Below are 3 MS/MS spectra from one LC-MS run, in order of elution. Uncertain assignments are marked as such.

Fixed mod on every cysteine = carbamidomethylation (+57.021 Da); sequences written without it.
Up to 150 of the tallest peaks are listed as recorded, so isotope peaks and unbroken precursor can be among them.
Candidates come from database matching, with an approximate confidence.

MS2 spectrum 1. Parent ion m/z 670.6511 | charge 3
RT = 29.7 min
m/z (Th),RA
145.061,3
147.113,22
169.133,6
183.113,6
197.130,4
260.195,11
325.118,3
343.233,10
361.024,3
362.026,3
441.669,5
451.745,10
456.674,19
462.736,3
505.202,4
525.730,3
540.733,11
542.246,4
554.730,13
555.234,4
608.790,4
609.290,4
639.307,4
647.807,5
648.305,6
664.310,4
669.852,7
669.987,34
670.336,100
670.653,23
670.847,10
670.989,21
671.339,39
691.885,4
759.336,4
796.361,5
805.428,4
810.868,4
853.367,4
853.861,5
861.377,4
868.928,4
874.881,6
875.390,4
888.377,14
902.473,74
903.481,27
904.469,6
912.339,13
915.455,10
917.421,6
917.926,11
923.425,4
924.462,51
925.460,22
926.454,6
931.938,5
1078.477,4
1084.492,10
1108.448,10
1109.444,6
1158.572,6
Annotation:
145.061: b2
147.113: y1
169.133: internal PV-CO
197.130: internal PV
260.195: y2
343.233: y3-H2O
451.745: y8++
456.674: b8++
505.202: b9++
554.730: b10++
555.234: b10++ M+1
691.885: y12++
805.428: y7
902.473: y8
903.481: y8 M+1
912.339: b8
923.425: b17-H2O++
1108.448: b10
1109.444: b10 M+1
First choice: SGQSEDRQPVPGQQMTLK plus an aluminium ion in place of three protons (+23.958 Da), site not determined (low)

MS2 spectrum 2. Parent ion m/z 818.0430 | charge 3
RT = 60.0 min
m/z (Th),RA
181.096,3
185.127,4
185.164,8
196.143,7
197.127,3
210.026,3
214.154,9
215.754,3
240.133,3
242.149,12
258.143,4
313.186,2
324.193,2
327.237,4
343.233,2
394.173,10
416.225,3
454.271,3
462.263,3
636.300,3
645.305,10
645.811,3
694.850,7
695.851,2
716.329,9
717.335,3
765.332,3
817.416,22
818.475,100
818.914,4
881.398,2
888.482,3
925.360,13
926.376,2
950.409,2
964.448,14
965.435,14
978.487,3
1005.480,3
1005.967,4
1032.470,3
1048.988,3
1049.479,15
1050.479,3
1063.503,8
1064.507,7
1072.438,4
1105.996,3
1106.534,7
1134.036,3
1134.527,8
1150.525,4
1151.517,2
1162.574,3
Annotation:
214.154: a2
242.149: b2
324.193: b3-NH3
394.173: y3
636.300: y5
765.332: y6
925.360: y7
1072.438: y8
1105.996: y17++
First choice: QIVVDKYYQENFCEQ(deam)ICSK (fairly high)
Formula: C107H162N26O36S2 | Calculated monoisotopic mass: 2451.1086 Da | Share of listed intensity explained: 15% | Bond coverage: 6 of 18 | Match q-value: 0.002 | Organism: Homo sapiens | Order taken from the database: Q1-I2, V3-N11, Q15-I16, C17-K19

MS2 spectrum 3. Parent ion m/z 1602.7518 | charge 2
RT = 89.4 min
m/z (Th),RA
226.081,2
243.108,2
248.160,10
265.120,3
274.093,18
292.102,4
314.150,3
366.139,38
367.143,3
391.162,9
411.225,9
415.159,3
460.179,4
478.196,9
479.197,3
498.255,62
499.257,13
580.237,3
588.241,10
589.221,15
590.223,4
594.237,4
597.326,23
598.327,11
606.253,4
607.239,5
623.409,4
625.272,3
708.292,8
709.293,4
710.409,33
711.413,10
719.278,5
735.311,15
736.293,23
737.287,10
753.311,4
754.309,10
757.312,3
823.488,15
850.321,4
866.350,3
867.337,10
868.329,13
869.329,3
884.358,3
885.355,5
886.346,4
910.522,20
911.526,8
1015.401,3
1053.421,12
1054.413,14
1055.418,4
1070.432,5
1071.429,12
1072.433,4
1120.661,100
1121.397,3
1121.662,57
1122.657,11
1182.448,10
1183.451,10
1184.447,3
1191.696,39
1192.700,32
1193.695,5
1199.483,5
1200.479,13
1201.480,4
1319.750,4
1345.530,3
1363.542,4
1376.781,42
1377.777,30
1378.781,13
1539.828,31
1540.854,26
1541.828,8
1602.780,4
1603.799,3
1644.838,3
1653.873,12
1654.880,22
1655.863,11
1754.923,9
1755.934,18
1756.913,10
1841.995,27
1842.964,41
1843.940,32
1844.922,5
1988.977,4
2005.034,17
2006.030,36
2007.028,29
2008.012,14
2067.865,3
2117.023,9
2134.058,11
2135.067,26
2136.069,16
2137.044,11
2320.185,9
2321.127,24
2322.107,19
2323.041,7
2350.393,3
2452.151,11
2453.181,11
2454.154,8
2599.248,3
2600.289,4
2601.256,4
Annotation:
243.108: internal NQ
248.160: y2
265.120: a2
411.225: y3
460.179: b4-H2O
478.196: b4
479.197: b4 M+1
498.255: y4
499.257: y4 M+1
588.241: b5-H2O
589.221: b5-NH3
590.223: b5-NH3 M+1
594.237: internal FMWE
597.326: y5
598.327: y5 M+1
606.253: b5
623.409: internal PLSLLV
710.409: y6
711.413: y6 M+1
735.311: b6-H2O
736.293: b6-NH3
753.311: b6
823.488: y7
866.350: b7-H2O
867.337: b7-NH3
884.358: b7
910.522: y8
911.526: y8 M+1
1053.421: b8-NH3
1070.432: b8
1120.661: y10
1121.662: y10 M+1
1122.657: y10 M+2
1182.448: b9-NH3
1183.451: b9-NH3 M+1
1184.447: b9-NH3 M+2
1191.696: y11
1192.700: y11 M+1
1193.695: y11 M+2
1199.483: b9
1319.750: y12
1345.530: b10-NH3
1376.781: y13
1377.777: y13 M+1
1378.781: y13 M+2
1539.828: y14
1654.880: y15
1755.934: y16
1842.964: y17
1988.977: y18-NH3
2006.030: y18
2007.028: y18 M+1
2117.023: y19-H2O
2135.067: y19
2136.069: y19 M+1
2321.127: y20
2452.151: y21
2599.248: y22
First choice: EYANQFMWEYSTN(deam)YGQAPLSLLVSYTK (fairly high)
Formula: C148H210N32O46S | Calculated monoisotopic mass: 3203.4798 Da | Share of listed intensity explained: 67% | Bond coverage: 21 of 26 | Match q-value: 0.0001 | Organism: Homo sapiens | Order taken from the database: E1-N4, P18-L19, T26-K27

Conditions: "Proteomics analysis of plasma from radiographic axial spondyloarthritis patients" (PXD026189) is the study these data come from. The sample comes from Homo sapiens. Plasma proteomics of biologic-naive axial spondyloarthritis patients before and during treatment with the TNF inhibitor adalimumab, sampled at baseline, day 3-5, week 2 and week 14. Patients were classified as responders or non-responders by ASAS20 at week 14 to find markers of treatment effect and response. Experimental condition: material: depleted plasma; treatment: adalimumab; clinical group: axial spondyloarthritis, non-responder. The proteins underwent trypsin digestion. Spectra were acquired on Q Exactive HF.